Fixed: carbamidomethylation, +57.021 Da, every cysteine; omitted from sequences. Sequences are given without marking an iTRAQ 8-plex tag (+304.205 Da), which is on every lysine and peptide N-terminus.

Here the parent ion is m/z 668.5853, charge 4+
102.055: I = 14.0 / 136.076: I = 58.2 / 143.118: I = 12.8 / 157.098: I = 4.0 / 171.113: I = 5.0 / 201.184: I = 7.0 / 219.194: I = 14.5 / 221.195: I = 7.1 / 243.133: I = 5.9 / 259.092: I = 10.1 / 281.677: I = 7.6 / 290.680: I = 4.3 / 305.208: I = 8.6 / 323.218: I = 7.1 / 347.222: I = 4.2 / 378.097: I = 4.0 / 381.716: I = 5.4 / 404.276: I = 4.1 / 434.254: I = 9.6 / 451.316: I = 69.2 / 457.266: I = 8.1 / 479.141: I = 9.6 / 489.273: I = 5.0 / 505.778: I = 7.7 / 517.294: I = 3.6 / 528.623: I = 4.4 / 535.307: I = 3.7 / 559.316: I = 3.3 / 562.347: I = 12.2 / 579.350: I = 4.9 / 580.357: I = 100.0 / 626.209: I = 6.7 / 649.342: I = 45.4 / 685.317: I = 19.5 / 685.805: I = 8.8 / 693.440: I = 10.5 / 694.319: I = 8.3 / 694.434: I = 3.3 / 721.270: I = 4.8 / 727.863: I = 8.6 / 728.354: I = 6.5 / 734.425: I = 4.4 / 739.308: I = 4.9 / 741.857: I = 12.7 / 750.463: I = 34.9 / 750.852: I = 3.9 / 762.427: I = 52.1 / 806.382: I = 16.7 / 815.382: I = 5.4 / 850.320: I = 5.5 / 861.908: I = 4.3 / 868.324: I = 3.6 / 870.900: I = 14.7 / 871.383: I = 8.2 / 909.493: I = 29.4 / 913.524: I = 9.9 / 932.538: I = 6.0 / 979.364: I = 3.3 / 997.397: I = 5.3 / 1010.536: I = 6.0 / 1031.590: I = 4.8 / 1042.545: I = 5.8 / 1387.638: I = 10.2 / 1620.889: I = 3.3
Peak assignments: 451.316 y1 +K, 580.357 y2 +E, 290.680 y2^2, 693.440 y3 +I, 347.222 y3^2, 750.463 y4 +G, 913.524 y5 +Y, 457.266 y5^2, 434.254 b1 +E, 649.342 b3 +TN, 762.427 b4 +I, 909.493 b5 +F, 1010.536 b6 +T, 1387.638 b9 +M(+15.99)DD, 562.347 y2-H2O, 281.677 y2-H2O^2, 517.294 b2-H2O, 143.118 internal GI-CO, 171.113 internal GI, 243.133 internal IE, 259.092 internal EE, 378.097 internal M(+15.99)DD, 479.141 internal TM(+15.99)DD, 102.055 imm(E), 136.076 imm(Y)
Plausible peptides: {"ETNIFTM(+15.99)DDIEEYGIEK": "firm"}
Mods: oxidation on M7
Molecular formula: C103[13C]14H183N25[15N]2O41S
Intensity explained: 67%
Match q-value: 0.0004
Taxon: Phaeodactylum tricornutum
Neutral mass: 2670.312 Da

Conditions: The material is from Phaeodactylum tricornutum. The peptides result from digestion with trypsin. The mass spectrometer used for acquisition was LTQ Orbitrap Velos.